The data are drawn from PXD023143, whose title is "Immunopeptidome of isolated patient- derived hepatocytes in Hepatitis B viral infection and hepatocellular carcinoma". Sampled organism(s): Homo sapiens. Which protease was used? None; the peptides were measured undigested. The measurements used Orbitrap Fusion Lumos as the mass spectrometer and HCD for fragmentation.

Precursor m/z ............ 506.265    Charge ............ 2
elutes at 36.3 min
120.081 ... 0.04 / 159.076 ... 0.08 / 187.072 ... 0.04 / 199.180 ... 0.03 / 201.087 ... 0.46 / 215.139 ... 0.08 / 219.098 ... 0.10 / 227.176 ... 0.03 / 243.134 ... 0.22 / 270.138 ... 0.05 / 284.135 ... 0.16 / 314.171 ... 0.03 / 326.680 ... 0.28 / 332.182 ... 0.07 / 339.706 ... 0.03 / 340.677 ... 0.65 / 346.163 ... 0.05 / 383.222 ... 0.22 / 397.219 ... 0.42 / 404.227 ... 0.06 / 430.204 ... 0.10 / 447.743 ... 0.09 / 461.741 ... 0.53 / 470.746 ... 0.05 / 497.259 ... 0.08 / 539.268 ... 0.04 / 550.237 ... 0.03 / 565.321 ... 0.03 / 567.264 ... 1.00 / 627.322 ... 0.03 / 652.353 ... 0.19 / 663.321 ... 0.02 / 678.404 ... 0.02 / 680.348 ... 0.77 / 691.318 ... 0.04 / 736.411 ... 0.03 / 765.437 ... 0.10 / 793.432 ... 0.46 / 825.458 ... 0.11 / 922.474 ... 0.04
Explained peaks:
* 159.076 = a2
* 187.072 = b2
* 199.180 = IL-28 internal
* 201.087 = y2-18
* 215.139 = LE-28 internal
* 219.098 = y2
* 227.176 = IL internal
* 243.134 = LE internal
* 284.135 = b5^2
* 314.171 = y3-18
* 332.182 = y3
* 340.677 = b6^2
* 397.219 = b7^2
* 404.227 = y7-18^2
* 430.204 = b4
* 461.741 = b8^2
* 497.259 = p-18^2
* 539.268 = a5
* 550.237 = b5-17
* 567.264 = b5
* 652.353 = a6
* 663.321 = b6-17
* 680.348 = b6
* 765.437 = a7
* 793.432 = b7
* 825.458 = y7
* 922.474 = b8
Sequence: DASRHILEA
Reliability: 99%
Runners-up: none
Molecular formula: C42H70N14O15 | Monoisotopic mass: 1010.5145 Da | Cleavages seen: 6 of 8 | Source protein: FGFR1 oncogene partner 2 (FGFR1OP2, Q9NVK5) | Precursor neutral mass: 1010.515 Da | Order taken from the database: D1-A2, S3-R4